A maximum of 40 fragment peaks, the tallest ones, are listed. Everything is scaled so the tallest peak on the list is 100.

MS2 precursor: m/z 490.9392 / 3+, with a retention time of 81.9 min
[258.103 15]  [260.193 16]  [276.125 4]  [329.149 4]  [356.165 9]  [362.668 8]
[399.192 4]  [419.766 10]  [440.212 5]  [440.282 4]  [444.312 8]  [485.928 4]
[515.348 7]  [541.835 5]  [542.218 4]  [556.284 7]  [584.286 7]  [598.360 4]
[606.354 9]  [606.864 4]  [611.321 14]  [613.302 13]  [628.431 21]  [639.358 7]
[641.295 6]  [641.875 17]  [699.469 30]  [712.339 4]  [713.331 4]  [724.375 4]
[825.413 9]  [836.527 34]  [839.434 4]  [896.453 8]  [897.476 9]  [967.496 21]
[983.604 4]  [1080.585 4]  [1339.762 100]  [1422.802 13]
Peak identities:
260.193: y2
444.312: y4
515.348: y5
541.835: y10++
606.354: y11++
628.431: y6
641.875: y12++
699.469: y7
836.527: y8
983.604: y9
1339.762: y13
Putative peptide: MGAEVFHALAAILK
Match confidence: near certain
Monoisotopic mass: 1469.8065 Da; Error: -7.3 ppm; Intensity explained: 54%; Bond coverage: 11 of 13; Neutral mass: 1469.796 Da; Residues the ladder does not order: A11-I12, L13-K14

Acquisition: Protein cleavage by trypsin.